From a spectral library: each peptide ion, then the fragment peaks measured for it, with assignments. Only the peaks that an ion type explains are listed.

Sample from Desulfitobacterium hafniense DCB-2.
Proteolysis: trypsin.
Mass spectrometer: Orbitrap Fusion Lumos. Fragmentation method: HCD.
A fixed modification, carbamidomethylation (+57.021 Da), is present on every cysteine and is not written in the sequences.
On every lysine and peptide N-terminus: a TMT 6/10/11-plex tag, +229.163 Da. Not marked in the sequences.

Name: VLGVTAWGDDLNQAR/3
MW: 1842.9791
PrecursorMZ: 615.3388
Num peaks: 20
158.094 11 y1-NH3
159.093 100 imm. W
175.120 29 y1
230.172 56 cleaved tag
246.158 8 y2
329.242 14 b1
442.330 16 b2
488.262 18 y4
499.351 55 b3
570.424 11 a4
598.420 34 b4
601.346 32 y5
681.458 31 b5-H2O
699.468 41 b5
716.374 20 y6
752.495 12 b6-H2O
770.505 24 b6
831.402 13 y7
888.423 56 y8
1074.506 15 y9
Match probability: 0.99

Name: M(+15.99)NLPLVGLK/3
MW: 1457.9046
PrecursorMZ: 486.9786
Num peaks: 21
183.150 22 internal LP-CO
211.146 10 internal LP
230.172 59 cleaved tag
376.278 78 y1
377.208 9 b1
427.253 18 b2-CH4SO
463.257 5 a2
489.363 22 y2
491.252 94 b2
529.358 11 y3-NH3
540.338 21 b3-CH4SO
546.385 100 y3
576.341 16 a3
604.336 68 b3
637.391 6 b4-CH4SO
645.454 33 y4
701.389 5 b4
750.475 22 b5-CH4SO
758.538 6 y5
786.480 8 a5
814.474 26 b5
Match probability: 0.99